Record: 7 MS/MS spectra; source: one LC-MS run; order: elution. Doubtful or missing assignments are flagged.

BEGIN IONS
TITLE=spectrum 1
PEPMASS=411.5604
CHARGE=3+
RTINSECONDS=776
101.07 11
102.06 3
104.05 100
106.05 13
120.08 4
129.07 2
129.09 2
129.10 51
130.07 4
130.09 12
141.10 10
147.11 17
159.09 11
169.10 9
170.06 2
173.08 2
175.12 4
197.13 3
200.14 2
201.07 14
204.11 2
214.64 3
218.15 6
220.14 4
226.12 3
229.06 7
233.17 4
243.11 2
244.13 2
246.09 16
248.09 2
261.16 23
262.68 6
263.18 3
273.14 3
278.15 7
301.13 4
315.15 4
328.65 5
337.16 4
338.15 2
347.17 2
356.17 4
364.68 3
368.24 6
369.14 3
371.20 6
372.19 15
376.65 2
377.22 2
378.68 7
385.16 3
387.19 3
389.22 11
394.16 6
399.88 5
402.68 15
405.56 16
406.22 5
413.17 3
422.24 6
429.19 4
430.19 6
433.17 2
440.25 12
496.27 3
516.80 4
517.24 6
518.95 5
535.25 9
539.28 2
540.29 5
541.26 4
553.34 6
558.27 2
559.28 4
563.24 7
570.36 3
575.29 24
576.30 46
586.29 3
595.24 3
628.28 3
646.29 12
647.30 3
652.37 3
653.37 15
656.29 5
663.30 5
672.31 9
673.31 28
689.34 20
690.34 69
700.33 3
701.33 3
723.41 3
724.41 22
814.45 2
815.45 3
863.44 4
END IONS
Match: QLKSLQEQMK
Confidence in the match: almost certain
Other candidates: none close
Precursor error: -0.1 ppm | Bond coverage: 7 of 9 | Protein match: Outer membrane chaperone Skp (OmpH) (Amuc_0405, B2UND1) | Order not shown by the fragments: Q1-L2, S4-L5
What each peak is: a(1) 101.07 | immonium E 102.06 | immonium M 104.05 | y(1)-H2O 129.10 | y(1)-NH3 130.09 | y(1) 147.11 | b(4)-H2O++ 220.14 | y(2) 278.15 | precursor-H2O+++ 405.56 | y(3) 406.22 | b(4)-NH3 440.25 | y(8)++ 496.27 | y(4)-H2O 517.24 | y(4) 535.25 | b(5)-NH3 553.34 | b(5) 570.36 | y(5)-NH3 646.29 | y(5) 663.30 | y(7) 863.44

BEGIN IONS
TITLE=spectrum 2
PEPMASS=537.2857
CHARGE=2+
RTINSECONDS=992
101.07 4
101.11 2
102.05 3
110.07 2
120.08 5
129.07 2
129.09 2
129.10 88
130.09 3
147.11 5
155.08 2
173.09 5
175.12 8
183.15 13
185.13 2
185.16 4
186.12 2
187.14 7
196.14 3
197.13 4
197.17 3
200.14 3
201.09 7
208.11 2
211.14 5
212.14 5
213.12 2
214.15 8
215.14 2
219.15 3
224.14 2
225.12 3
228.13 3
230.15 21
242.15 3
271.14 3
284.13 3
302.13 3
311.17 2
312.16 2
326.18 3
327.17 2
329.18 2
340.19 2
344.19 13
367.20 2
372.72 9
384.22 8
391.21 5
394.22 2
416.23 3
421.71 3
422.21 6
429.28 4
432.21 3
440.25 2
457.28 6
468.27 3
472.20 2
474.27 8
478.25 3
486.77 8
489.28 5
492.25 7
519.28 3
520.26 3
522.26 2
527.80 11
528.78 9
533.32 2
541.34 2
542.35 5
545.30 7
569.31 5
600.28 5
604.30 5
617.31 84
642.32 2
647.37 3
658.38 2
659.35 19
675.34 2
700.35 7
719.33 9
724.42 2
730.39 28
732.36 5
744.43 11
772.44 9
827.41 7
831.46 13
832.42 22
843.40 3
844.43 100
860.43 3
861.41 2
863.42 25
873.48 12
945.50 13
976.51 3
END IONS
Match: AETLNAGLER
Confidence in the match: highly likely
Other candidates: none close
Precursor error: +5.2 ppm | Bond coverage: 6 of 9 | Protein match: ABC transporter related (Amuc_0157, B2ULV7) | Order not shown by the fragments: A1-E2, G7-E9
What each peak is: immonium E 102.05 | a(2) 173.09 | y(1) 175.12 | b(2) 201.09 | b(3)-H2O 284.13 | b(3) 302.13 | y(4) 474.27 | y(5) 545.30 | y(6)-NH3 642.32 | y(6) 659.35 | y(7) 772.44 | y(8) 873.48
Probably mixed in: TKNLPELCR (2+, m/z 537.29): b(2) 230.15 | b(3) 344.19 | y(3) 391.21 | b(4) 457.28 | y(5) 617.31 | y(6) 730.39 | y(7) 844.43

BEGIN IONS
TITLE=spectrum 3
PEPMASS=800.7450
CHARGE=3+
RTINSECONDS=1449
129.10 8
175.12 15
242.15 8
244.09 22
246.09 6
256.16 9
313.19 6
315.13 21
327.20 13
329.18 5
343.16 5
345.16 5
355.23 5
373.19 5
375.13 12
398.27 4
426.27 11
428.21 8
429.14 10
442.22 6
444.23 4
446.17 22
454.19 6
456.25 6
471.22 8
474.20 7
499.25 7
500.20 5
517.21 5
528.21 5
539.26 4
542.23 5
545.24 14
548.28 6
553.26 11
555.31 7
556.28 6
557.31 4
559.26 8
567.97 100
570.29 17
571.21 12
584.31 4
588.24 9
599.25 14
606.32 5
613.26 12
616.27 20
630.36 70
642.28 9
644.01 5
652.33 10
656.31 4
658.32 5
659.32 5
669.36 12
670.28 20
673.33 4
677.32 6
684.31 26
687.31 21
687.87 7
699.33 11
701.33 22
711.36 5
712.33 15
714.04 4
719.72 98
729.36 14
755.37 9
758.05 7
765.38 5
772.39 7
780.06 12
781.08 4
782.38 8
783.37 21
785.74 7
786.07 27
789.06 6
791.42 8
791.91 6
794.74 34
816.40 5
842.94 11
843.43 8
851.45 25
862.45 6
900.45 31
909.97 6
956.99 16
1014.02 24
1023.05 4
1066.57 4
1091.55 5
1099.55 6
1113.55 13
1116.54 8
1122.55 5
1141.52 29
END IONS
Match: AGDLNIDGNRDVTLIRETNGTR
Confidence in the match: highly likely
Other candidates: none close
Precursor error: -0.9 ppm | Bond coverage: 9 of 21 | Protein match: Polysaccharide export protein (Amuc_2077, B2UPB5) | Order not shown by the fragments: A1-D3, L4-N5, G8-R10, V12-R16, T18-T21
What each peak is: y(1) 175.12 | b(3) 244.09 | int. DLN 343.16 | b(5)-NH3 454.19 | int. DLNI 456.25 | b(5) 471.22 | y(5) 548.28 | b(6) 584.31 | y(11)++ 630.36 | y(6) 677.32 | y(12)++ 687.87 | b(7) 699.33 | y(19)+++ 719.72 | precursor-H2O+++ 794.74 | y(7)-NH3 816.40 | y(15)-NH3++ 842.94 | y(15)++ 851.45 | b(16)++ 862.45 | y(16)-NH3++ 900.45 | y(17)-NH3++ 956.99 | y(18)-NH3++ 1014.02 | b(21)++ 1113.55 | b(11) 1141.52

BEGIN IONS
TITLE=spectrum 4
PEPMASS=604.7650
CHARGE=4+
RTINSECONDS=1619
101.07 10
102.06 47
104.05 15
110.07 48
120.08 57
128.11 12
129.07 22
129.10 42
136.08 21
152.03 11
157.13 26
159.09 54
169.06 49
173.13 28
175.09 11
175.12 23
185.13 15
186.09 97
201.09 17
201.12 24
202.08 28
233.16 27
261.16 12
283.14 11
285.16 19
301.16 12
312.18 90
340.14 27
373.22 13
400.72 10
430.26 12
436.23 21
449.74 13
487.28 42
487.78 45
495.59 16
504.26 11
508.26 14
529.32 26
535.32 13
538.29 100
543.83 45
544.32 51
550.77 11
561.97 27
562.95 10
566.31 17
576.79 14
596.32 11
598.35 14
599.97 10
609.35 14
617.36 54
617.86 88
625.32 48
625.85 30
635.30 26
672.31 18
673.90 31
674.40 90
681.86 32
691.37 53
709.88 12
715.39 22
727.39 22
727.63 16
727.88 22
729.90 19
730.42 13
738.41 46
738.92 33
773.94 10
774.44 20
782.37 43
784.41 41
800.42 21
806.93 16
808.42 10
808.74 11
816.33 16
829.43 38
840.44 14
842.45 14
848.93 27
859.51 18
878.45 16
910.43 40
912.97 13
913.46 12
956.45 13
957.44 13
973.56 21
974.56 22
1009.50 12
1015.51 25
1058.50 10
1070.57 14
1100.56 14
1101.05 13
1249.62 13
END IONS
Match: SGRGQEGLSMDHWSSDSYFNR
Confidence in the match: about even
Other candidates: none close
What each peak is: immonium Q 101.07 | immonium E 102.06 | immonium M 104.05 | immonium H 110.07 | immonium F 120.08 | immonium Y 136.08 | immonium W 159.09 | y(1) 175.12 | y(3) 436.23 | b(7) 672.31 | y(13)++ 816.33
Probably mixed in: GQVTPVHVYTSGDEAELFLNGKSQGVRK (5+, m/z 604.12): b(2) 186.09 | b(3) 285.16 | y(6) 674.40 | y(8) 859.51 | y(9) 973.56

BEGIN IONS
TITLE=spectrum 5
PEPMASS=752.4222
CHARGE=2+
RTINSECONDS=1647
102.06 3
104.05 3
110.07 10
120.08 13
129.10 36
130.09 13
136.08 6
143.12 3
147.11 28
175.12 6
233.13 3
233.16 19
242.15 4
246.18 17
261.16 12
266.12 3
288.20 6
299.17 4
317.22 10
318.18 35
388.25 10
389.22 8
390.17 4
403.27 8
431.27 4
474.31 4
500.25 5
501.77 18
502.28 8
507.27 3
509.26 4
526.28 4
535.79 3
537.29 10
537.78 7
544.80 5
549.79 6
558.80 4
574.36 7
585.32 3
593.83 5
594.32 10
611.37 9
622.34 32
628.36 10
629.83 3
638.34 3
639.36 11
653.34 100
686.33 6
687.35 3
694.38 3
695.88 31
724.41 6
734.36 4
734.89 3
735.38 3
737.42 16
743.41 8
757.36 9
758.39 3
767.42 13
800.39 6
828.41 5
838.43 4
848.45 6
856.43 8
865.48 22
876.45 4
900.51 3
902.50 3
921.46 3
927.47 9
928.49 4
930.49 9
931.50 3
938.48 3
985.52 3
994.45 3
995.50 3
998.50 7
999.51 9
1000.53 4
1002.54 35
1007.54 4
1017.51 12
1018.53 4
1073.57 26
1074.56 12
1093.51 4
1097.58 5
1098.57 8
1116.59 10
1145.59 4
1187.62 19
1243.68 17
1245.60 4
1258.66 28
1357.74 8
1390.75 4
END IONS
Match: IFGLAHQYSVAAVK
Confidence in the match: almost certain
Other candidates: none close
Precursor error: +3.5 ppm | Bond coverage: 13 of 13 | Protein match: Uncharacterized protein (Amuc_1731, B2UMJ3) | Order not shown by the fragments: none
What each peak is: immonium H 110.07 | immonium F 120.08 | y(1)-H2O 129.10 | y(1)-NH3 130.09 | immonium Y 136.08 | y(1) 147.11 | a(2) 233.16 | int. GLA 242.15 | y(2) 246.18 | b(2) 261.16 | int. HQ 266.12 | y(3) 317.22 | b(3) 318.18 | y(4) 388.25 | int. FGLA 389.22 | a(4) 403.27 | b(4) 431.27 | b(9)-H2O++ 500.25 | y(9)++ 501.77 | b(9)++ 509.26 | y(10)++ 537.29 | b(10)-H2O++ 549.79 | b(10)++ 558.80 | y(6) 574.36 | y(11)++ 593.83 | b(11)++ 594.32 | a(6) 611.37 | y(12)++ 622.34 | b(12)++ 629.83 | b(6) 639.36 | y(13)++ 695.88 | y(7) 737.42 | precursor-H2O++ 743.41 | b(7) 767.42 | y(8)-NH3 848.45 | y(8) 865.48 | b(8) 930.49 | y(9)-NH3 985.52 | b(9)-H2O 999.51 | y(9) 1002.54 | b(9) 1017.51 | y(10) 1073.57 | b(10)-H2O 1098.57 | b(10) 1116.59 | b(11) 1187.62 | y(12) 1243.68 | b(12) 1258.66 | b(13) 1357.74 | y(13) 1390.75

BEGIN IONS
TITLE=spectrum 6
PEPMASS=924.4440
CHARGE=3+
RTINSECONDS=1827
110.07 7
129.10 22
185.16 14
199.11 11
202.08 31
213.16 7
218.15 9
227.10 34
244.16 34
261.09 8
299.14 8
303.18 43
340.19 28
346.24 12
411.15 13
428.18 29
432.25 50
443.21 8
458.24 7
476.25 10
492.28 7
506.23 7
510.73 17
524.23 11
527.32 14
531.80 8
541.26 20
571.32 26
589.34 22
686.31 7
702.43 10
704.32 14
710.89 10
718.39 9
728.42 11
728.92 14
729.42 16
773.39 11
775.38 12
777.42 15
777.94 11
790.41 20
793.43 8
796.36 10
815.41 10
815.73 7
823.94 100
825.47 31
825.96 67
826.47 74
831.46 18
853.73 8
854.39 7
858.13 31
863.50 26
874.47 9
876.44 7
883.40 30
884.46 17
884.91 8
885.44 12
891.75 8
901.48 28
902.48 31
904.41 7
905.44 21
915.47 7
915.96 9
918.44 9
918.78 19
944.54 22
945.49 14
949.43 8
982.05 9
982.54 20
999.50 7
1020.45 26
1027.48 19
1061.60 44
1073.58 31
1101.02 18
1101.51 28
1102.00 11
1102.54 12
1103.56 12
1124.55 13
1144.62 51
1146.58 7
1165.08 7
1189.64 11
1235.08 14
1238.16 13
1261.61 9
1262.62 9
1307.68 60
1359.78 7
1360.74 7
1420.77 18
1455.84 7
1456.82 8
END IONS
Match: VLDDKFGVEKGMMSTIHSYTNDQR
Confidence in the match: highly likely
Other candidates: none close
Precursor error: +1.7 ppm | Bond coverage: 10 of 23 | Protein match: Glyceraldehyde-3-phosphate dehydrogenase (Amuc_1417, B2UKW7) | Order not shown by the fragments: V1-L2, G7-V8, K10-I16, Y19-D22, Q23-R24
What each peak is: immonium H 110.07 | a(2) 185.16 | b(2) 213.16 | y(2) 303.18 | b(4) 443.21 | y(8)++ 510.73 | y(6) 796.36 | b(8) 874.47 | b(16)++ 876.44 | y(7) 883.40 | y(15)++ 884.91 | precursor-H2O+++ 918.44 | precursor-NH3+++ 918.78 | y(16)++ 949.43 | y(8) 1020.45 | y(18)++ 1027.48 | y(19)++ 1101.02 | b(22)++ 1235.08

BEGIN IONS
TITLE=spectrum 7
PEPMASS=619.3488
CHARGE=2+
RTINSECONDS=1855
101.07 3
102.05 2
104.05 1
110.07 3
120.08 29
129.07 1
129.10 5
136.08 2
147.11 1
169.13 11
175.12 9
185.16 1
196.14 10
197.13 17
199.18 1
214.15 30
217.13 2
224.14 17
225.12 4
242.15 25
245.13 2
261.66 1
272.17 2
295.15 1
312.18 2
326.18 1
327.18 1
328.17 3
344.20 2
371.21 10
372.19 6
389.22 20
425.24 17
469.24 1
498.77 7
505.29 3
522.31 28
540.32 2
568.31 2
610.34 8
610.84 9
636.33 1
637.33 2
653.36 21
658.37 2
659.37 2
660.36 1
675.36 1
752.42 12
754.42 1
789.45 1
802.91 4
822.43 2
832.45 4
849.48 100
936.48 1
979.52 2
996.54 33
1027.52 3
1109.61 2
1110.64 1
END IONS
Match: QLFPVMPLHR
Confidence in the match: almost certain
Other candidates: none close
Precursor error: +2.4 ppm | Bond coverage: 7 of 9 | Protein match: Biosynthetic arginine decarboxylase (speA, B2UM33) | Order not shown by the fragments: Q1-L2, P7-L8
What each peak is: a(1) 101.07 | immonium M 104.05 | immonium H 110.07 | immonium F 120.08 | int. PV-CO 169.13 | y(1) 175.12 | int. PV 197.13 | a(2) 214.15 | int. FP-CO 217.13 | b(2)-H2O 224.14 | b(2)-NH3 225.12 | b(2) 242.15 | int. FP 245.13 | y(2)-NH3 295.15 | y(2) 312.18 | y(5)++ 327.18 | int. PVM 328.17 | int. FPV 344.20 | b(3)-H2O 371.21 | b(3)-NH3 372.19 | b(3) 389.22 | y(7)++ 425.24 | b(4)-NH3 469.24 | y(8)++ 498.77 | y(4)-NH3 505.29 | y(4) 522.31 | b(5)-NH3 568.31 | precursor-H2O++ 610.34 | precursor-H2O++ 13C 610.84 | y(5)-NH3 636.33 | y(5) 653.36 | int. PVMPLH 675.36 | y(6) 752.42 | y(7)-NH3 832.45 | y(7) 849.48 | y(8)-NH3 979.52 | y(8) 996.54

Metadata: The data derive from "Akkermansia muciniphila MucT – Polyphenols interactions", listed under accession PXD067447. Source species: Akkermansia muciniphila ATCC BAA-835. Recorded for this sample: strain: MucT (ATCC BAA-835); material: cells; medium: basal medium; treatment: vehicle control; time: 12 h. Proteolysis: trypsin. Mass spectrometer Orbitrap Exploris 480, fragmentation HCD.